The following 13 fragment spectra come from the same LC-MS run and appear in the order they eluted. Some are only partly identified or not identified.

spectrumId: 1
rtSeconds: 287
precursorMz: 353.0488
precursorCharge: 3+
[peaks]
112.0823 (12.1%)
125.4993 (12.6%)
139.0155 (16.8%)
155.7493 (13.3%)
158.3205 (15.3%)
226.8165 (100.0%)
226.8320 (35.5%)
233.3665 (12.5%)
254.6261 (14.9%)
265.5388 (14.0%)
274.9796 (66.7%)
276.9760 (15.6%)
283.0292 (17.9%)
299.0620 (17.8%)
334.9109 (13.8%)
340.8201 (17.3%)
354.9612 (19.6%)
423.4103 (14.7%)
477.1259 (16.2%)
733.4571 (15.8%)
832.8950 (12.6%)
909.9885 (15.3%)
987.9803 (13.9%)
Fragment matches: none
Proposed peptide: none found

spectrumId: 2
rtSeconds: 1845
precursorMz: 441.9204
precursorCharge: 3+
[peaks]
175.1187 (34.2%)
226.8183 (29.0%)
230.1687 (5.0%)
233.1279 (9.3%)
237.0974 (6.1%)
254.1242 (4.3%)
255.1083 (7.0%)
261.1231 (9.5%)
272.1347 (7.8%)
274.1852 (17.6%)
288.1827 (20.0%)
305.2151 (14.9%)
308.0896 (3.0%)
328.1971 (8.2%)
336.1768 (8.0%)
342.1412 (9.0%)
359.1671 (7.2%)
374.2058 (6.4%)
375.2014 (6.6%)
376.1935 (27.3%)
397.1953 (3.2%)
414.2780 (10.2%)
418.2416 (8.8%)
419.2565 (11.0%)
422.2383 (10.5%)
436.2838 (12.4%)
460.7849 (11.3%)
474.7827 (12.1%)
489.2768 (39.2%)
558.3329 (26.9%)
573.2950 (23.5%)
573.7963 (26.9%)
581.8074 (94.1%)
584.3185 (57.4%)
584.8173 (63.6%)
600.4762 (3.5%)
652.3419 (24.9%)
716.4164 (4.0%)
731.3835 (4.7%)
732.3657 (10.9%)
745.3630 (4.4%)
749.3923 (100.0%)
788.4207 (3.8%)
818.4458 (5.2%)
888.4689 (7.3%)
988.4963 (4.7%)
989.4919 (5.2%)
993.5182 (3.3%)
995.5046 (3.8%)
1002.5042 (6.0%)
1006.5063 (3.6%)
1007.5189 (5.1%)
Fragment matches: 175.1187 is y1+ +R, 376.1935 is y3+ +SN, 489.2768 is y4+ +L, 652.3419 is y5+ +Y, 749.3923 is y6+ +P, 375.2014 is y6++, 419.2565 is b1+ +[TMTpro]-N, 288.1827 is b2++ +R, 418.2416 is b4++ +PY, 474.7827 is b5++ +L, 272.1347 is y2-NH3+, 359.1671 is y3-NH3+, 731.3835 is y6-H2O+, 732.3657 is y6-NH3+, 888.4689 is y7-NH3+, 558.3329 is b2-NH3+, 328.1971 is b3-NH3++, 818.4458 is b4-NH3+, 233.1279 is int PY-CO, 261.1231 is int PY, 374.2058 is int PYL, 305.2151 is intact tag
Proposed peptide: [TMTpro]-NRPYLSNR 95%
Precursor error: +1.1 ppm
Taxon: Bdellovibrio bacteriovorus

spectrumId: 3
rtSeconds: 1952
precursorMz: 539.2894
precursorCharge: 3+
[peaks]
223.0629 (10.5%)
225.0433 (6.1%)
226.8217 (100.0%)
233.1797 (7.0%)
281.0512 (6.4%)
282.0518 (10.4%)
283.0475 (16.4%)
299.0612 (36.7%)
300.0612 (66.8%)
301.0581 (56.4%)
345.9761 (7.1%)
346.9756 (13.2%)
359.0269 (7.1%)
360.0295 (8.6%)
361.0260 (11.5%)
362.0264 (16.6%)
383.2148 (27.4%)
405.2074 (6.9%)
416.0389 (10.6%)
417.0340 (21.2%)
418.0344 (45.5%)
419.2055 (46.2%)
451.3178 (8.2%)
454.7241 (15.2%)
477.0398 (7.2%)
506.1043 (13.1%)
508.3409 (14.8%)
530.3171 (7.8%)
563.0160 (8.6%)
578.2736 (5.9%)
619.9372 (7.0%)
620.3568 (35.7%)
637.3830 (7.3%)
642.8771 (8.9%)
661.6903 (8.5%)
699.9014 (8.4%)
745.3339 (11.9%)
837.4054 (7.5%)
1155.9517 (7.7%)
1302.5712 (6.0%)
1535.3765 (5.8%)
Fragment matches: none
Proposed peptide: unidentified

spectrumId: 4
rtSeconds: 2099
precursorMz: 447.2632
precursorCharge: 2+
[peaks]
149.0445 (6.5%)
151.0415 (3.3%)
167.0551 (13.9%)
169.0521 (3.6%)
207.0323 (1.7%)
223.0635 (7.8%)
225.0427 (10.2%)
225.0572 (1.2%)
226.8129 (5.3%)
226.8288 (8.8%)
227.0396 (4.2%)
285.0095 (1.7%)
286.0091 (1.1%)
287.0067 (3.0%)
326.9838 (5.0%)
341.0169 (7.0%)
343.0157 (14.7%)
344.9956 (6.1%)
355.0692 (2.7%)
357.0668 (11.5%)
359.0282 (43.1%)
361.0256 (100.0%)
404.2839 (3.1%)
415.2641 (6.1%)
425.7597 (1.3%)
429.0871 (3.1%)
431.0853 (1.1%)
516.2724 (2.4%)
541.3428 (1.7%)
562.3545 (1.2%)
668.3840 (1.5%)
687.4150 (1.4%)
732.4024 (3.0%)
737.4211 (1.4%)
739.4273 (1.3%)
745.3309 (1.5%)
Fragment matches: none
Proposed peptide: no peptide assigned

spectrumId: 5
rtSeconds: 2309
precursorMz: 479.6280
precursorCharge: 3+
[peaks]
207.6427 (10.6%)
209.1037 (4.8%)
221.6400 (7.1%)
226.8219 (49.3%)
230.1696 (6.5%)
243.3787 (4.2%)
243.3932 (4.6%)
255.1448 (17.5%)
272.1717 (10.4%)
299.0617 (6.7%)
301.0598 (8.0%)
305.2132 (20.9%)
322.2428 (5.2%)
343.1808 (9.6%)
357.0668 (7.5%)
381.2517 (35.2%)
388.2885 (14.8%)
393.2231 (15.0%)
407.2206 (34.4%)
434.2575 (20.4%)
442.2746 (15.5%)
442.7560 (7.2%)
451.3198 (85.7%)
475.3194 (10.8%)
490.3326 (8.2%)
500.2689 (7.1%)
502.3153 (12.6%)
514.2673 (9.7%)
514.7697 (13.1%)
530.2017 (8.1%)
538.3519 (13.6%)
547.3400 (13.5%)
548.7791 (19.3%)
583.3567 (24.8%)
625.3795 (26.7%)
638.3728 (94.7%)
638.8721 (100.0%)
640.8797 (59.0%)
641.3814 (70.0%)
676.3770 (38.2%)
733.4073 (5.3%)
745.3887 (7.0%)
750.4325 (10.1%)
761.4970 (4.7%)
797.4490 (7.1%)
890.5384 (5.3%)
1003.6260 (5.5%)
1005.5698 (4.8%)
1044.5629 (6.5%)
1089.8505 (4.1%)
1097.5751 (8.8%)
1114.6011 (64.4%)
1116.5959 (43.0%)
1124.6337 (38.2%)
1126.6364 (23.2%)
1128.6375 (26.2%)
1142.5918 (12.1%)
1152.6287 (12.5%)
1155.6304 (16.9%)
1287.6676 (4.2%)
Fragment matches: 272.1717 is y2+ +PR, 761.4970 is y4+ +GK[TMTpro], 381.2517 is y4++, 890.5384 is y5+ +E, 1003.6260 is y6+ +I, 502.3153 is y6++, 434.2575 is b1+ +[TMTpro]-E, 547.3400 is b2+ +I, 733.4073 is b4+ +EG, 583.3567 is b5++ +K[TMTpro], 255.1448 is y2-NH3+, 305.2132 is intact tag
Proposed peptide: [TMTpro]-EIEGK[TMTpro]PR 55%; alternatively [TMTpro]-ELEGK[TMTpro]PR 25%; alternatively anything else 20%
Leucine and isoleucine cannot be told apart here.

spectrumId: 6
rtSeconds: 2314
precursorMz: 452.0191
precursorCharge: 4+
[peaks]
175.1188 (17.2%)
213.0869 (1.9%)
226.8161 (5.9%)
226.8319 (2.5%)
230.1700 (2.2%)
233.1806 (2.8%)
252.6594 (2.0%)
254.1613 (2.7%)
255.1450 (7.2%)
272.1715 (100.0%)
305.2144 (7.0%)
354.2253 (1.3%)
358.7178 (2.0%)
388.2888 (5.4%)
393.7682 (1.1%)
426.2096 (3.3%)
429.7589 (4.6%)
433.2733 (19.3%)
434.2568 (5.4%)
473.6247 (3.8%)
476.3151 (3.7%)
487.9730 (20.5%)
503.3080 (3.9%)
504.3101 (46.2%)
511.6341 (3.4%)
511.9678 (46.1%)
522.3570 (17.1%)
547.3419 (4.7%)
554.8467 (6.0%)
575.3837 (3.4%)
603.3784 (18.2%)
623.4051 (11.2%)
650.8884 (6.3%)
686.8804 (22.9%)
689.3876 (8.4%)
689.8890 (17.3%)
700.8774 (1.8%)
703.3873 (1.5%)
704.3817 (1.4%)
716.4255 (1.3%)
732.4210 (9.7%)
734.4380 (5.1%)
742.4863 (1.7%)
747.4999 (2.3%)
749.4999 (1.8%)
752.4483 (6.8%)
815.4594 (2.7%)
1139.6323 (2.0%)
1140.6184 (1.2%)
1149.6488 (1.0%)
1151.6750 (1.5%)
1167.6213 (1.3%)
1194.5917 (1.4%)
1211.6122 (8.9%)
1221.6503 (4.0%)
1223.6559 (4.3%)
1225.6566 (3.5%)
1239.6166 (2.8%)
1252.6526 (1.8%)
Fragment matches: 175.1188 is y1+ +R, 272.1715 is y2+ +P, 434.2568 is b1+ +[TMTpro]-E, 547.3419 is b2+ +L, 554.8467 is b4++ +EK[TMTpro], 603.3784 is b5++ +P, 473.6247 is b7+++ +GR, 511.9678 is b8+++ +D, 254.1613 is y2-H2O+, 255.1450 is y2-NH3+, 213.0869 is int DP, 426.2096 is int PGRD, 716.4255 is int EK[TMTpro]PG, 305.2144 is intact tag
Proposed peptide: [TMTpro]-ELEK[TMTpro]PGRDPR 85%; alternatively anything else 15%
Precursor error: +1.1 ppm
Taxon: Bdellovibrio bacteriovorus

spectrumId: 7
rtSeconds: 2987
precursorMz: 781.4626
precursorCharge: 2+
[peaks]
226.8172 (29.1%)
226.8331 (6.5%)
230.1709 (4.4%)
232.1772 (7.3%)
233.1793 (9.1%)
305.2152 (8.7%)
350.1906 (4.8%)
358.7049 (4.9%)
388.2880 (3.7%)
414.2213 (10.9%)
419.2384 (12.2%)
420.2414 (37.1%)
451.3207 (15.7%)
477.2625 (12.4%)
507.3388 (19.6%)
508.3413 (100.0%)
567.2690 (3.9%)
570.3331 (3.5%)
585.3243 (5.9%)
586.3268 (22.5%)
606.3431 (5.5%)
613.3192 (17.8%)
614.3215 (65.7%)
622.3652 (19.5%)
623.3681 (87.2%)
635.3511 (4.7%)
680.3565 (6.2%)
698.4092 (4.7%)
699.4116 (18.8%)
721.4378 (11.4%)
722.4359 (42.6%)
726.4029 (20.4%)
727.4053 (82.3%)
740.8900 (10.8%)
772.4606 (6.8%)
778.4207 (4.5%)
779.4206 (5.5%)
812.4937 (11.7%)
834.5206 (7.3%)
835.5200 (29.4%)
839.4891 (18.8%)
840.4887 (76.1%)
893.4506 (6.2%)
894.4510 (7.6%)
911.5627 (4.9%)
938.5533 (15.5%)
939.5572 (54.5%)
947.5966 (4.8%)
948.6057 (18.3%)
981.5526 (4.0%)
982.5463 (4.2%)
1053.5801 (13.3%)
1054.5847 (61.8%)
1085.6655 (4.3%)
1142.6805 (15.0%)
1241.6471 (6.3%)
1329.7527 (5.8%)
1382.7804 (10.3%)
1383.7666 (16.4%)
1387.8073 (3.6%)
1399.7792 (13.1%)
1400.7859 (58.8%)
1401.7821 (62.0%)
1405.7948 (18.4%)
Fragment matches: 451.3207 is y1+ +K[TMTpro], 508.3413 is y2+ +G, 623.3681 is y3+ +D, 835.5200 is y5+ +VL, 1142.6805 is y8+ +IGH, 420.2414 is b1+ +[TMTpro]-D, 727.4053 is b4+ +IGH, 939.5572 is b6+ +VL, 1054.5847 is b7+ +D, 606.3431 is y3-NH3+, 699.4116 is a4+, 911.5627 is a6+, 772.4606 is prec-H2O++, 305.2152 is intact tag
Proposed peptide: [TMTpro]-DIGHVLDGK[TMTpro] 25%; alternatively [TMTpro]-DIGVHLDGK[TMTpro] 5%; alternatively anything else 70%
The order of two neighbouring residues is in doubt.

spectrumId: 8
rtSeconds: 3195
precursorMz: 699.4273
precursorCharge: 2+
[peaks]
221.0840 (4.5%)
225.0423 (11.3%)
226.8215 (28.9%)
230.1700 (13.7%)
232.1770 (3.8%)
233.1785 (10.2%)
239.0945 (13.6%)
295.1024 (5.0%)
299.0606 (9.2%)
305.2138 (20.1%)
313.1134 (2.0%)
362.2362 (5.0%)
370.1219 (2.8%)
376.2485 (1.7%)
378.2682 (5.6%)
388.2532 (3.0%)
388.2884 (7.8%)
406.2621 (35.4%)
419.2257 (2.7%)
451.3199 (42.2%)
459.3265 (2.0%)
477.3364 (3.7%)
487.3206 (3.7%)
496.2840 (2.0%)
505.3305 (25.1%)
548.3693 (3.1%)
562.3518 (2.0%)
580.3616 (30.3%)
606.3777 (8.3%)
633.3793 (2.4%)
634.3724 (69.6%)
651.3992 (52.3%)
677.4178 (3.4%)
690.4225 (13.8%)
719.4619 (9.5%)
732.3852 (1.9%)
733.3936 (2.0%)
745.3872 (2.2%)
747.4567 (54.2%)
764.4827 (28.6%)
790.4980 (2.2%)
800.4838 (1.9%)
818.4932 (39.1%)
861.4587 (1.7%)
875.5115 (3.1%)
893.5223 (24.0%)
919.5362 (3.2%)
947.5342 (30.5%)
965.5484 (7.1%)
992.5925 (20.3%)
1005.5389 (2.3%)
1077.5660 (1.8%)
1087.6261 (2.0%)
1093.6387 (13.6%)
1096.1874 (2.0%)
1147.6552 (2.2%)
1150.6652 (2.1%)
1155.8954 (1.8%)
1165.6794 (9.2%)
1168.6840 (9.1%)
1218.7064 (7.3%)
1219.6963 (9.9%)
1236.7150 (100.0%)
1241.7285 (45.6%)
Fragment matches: 451.3199 is y1+ +K[TMTpro], 580.3616 is y2+ +E, 651.3992 is y3+ +A, 764.4827 is y4+ +I, 893.5223 is y5+ +E, 992.5925 is y6+ +V, 406.2621 is b1+ +[TMTpro]-T, 505.3305 is b2+ +V, 634.3724 is b3+ +E, 747.4567 is b4+ +I, 818.4932 is b5+ +A, 947.5342 is b6+ +E, 562.3518 is y2-H2O+, 875.5115 is y5-H2O+, 487.3206 is b2-H2O+, 800.4838 is b5-H2O+, 378.2682 is a1+, 477.3364 is a2+, 606.3777 is a3+, 719.4619 is a4+, 790.4980 is a5+, 919.5362 is a6+, 690.4225 is prec-H2O++, 305.2138 is intact tag
Proposed peptide: [TMTpro]-TVEIAEK[TMTpro] 95%
Precursor error: -1.6 ppm
Taxon: Bdellovibrio bacteriovorus

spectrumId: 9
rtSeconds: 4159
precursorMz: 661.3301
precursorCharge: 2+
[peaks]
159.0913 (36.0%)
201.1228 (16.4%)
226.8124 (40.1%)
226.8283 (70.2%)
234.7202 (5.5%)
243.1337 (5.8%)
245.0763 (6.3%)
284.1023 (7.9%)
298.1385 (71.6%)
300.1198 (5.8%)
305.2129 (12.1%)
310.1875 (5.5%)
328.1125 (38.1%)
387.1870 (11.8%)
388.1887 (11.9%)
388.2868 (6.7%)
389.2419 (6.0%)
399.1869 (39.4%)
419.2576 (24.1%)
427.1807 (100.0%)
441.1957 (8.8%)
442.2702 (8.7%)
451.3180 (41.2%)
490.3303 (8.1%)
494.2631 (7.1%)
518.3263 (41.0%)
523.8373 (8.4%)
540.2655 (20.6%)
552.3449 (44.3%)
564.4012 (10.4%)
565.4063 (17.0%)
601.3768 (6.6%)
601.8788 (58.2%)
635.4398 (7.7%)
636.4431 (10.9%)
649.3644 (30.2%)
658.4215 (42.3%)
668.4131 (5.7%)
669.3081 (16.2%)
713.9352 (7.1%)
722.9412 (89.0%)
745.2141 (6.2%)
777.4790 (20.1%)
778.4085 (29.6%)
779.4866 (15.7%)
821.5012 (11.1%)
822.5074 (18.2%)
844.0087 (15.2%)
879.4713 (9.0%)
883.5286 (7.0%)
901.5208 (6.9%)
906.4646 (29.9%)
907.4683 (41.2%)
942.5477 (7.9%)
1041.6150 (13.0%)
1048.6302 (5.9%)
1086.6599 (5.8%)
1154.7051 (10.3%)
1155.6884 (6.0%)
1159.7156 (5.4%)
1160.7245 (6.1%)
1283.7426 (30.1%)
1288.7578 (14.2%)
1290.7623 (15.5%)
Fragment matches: 419.2576 is b1+ +[TMTpro]-N, 518.3263 is b2+ +V, 649.3644 is b3+ +M, 778.4085 is b4+ +E, 906.4646 is b5+ +Q, 490.3303 is a2+, 159.0913 is W immonium, 305.2129 is intact tag
Proposed peptide: [TMTpro]-NVMEQWNP 45%; alternatively anything else 55%

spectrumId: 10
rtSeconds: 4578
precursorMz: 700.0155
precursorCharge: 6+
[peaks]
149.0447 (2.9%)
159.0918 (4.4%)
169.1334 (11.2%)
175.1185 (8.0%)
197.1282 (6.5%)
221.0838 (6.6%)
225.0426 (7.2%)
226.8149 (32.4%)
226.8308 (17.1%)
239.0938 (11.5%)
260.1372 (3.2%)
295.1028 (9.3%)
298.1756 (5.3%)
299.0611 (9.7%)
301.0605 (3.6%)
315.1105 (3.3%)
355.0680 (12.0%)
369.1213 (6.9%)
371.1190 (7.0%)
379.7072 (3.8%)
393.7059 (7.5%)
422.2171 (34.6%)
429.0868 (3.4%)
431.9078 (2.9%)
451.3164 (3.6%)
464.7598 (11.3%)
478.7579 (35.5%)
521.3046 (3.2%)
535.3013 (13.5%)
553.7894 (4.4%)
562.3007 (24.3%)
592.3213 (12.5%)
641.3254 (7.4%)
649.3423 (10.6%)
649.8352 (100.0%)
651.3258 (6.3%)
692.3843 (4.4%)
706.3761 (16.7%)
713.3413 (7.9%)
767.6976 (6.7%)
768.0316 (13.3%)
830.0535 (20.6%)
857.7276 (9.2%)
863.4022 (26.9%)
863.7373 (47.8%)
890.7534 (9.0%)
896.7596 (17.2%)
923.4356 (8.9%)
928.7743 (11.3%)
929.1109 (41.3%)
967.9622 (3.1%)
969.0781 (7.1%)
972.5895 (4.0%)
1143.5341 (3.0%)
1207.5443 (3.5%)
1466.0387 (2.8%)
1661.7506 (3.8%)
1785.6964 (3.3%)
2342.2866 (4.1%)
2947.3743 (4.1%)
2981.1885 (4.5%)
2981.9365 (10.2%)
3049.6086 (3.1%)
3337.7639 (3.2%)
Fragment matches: 175.1185 is y1+ +R, 562.3007 is y9++, 651.3258 is y16+++, 713.3413 is y18+++ +AD, 767.6976 is y19+++ +Y, 863.4022 is y21+++ +TW, 928.7743 is y23+++ +PV, 649.3423 is b3+ +[TMTpro]-QES, 393.7059 is b4++ +H, 422.2171 is b5++ +G, 478.7579 is b6++ +L, 535.3013 is b7++ +I, 592.3213 is b8++ +N, 649.8352 is b9++ +D, 706.3761 is b10++ +I, 553.7894 is y9-NH3++, 967.9622 is y16-NH3++, 641.3254 is b9-NH3++, 169.1334 is int PV-CO, 197.1282 is int PV, 298.1756 is int PVT, 159.0918 is W immonium, 768.0316 is y19+++ isotope, 863.7373 is y21+++ isotope
Proposed peptide: [TMTpro]-QESHGLINDIPVTWYADRDWANADLNHEEAVRR 90%
Precursor error: -2.3 ppm
Taxon: Bdellovibrio bacteriovorus

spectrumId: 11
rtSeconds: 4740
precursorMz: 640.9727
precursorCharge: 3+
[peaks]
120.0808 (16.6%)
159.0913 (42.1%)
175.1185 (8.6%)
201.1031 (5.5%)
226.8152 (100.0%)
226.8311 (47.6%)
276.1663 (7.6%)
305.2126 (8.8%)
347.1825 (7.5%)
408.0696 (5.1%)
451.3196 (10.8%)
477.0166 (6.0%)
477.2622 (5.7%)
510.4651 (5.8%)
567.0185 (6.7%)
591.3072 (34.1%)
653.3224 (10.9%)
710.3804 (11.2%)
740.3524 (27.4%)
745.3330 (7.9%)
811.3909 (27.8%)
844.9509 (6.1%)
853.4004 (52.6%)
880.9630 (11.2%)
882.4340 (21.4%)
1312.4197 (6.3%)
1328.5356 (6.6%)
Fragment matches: 175.1185 is y1+ +R, 276.1663 is y2+ +T, 653.3224 is y5+ +FTE, 740.3524 is y6+ +S, 811.3909 is y7+ +A, 882.4340 is y8+ +A, 477.2622 is b2+ +[TMTpro]-GD, 591.3072 is b3+ +N, 853.4004 is b5+ +FD, 120.0808 is F immonium, 159.0913 is W immonium, 305.2126 is intact tag
Proposed peptide: [TMTpro]-GDNFDWAASFTETR 99%
Precursor error: -0.6 ppm
Taxon: Bdellovibrio bacteriovorus

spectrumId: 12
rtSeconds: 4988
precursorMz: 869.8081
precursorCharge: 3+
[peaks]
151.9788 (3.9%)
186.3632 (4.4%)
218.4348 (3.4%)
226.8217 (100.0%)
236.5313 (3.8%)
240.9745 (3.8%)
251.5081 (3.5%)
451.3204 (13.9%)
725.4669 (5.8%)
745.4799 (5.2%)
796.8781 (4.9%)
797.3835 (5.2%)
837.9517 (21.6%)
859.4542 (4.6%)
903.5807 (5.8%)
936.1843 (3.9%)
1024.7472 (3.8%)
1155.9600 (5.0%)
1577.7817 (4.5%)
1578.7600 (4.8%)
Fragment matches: none
Proposed peptide: no peptide assigned

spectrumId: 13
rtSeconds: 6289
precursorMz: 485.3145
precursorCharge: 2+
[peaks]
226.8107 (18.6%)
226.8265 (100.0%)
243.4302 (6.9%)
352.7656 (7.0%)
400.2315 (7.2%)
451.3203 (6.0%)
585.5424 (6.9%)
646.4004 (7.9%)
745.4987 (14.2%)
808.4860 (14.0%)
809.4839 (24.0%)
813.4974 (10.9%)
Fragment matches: none
Proposed peptide: not identified

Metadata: Sample source (organism): Bdellovibrio bacteriovorus HD100. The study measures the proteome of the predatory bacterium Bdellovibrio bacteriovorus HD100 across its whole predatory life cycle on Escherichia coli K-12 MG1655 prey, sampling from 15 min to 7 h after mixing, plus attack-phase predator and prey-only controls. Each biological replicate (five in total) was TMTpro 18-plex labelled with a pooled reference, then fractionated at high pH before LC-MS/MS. The sample: strain: HD100 and K-12 MG1655; material: cell pellet; genotype: wild type; medium: Ca/HEPES buffer. Cleaved with trypsin. Data were collected on Orbitrap Fusion Lumos.